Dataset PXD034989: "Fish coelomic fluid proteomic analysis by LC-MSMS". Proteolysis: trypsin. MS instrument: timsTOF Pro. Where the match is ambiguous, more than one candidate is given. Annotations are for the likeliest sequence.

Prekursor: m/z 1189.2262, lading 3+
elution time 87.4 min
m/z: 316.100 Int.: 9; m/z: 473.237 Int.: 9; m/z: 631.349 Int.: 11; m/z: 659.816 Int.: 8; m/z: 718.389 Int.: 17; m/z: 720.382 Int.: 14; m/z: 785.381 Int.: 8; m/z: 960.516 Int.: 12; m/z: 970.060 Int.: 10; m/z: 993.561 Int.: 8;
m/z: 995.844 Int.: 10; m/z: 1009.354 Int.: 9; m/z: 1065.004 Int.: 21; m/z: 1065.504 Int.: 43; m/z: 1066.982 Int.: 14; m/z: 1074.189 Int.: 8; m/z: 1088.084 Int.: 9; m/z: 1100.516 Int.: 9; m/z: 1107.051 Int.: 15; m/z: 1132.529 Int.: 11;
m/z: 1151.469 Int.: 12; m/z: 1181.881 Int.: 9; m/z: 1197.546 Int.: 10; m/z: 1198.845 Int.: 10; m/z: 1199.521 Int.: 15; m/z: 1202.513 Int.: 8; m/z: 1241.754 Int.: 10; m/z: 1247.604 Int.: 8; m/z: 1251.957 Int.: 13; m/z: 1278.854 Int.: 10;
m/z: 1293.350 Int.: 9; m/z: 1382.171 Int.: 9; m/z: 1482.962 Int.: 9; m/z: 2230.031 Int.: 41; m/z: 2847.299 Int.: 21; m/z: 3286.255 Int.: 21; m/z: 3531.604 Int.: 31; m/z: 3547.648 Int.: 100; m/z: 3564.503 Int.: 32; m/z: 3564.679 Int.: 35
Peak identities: y5 (631.349) | y6 +S (718.389) | y8 +LE (960.516) | y18(2+) (1065.004) | y19 +T (2230.031) | y25 (2847.299) | y18(2+) iso1 (1065.504)
Peptide: LQDYAQSTSQTLTPYAETMSNQFLESTNQLR
Confidence: 60%
Observed mass: 3564.657 Da